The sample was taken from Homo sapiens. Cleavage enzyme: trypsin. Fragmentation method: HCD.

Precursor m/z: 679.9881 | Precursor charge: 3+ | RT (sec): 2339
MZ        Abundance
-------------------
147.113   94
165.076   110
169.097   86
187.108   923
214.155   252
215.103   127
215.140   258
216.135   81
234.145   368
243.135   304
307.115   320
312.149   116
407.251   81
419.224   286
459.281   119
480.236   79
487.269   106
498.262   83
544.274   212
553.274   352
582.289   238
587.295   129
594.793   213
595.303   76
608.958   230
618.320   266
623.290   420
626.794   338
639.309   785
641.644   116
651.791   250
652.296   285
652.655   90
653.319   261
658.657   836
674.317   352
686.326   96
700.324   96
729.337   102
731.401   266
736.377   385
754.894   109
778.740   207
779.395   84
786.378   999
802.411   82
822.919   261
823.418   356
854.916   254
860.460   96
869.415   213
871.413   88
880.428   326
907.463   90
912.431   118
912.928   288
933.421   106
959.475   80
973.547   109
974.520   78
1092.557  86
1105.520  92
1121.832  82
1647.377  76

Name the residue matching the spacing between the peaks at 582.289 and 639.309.
The interval measures 57.020 and matches glycine (G), residue mass 57.021.

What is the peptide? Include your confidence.
DVDHRLPGSQM[Oxidation]FGYGQSK
Probability correct: 99%

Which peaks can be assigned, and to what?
{"786.378": "y7", "187.108": "a2", "658.657": "parent-CH4SO+++", "639.309": "y6", "623.290": "b5", "736.377": "b6", "234.145": "y2", "823.418": "y15-CH4SO++ M+1", "553.274": "b10++", "674.317": "parent-NH3+++", "626.794": "b11++", "880.428": "y16-CH4SO++", "419.224": "y4", "652.296": "y12++ M+1", "822.919": "y15-CH4SO++", "854.916": "y15++", "651.791": "y12++", "582.289": "y5", "869.415": "y8-CH4SO", "544.274": "b10-H2O++", "215.103": "b2", "912.431": "y16++", "312.149": "b5++", "641.644": "y17+++", "933.421": "y8", "700.324": "b12++", "147.113": "y1", "407.251": "int(HRL)", "216.135": "y2-H2O", "959.475": "b9-H2O", "480.236": "b9-H2O++"}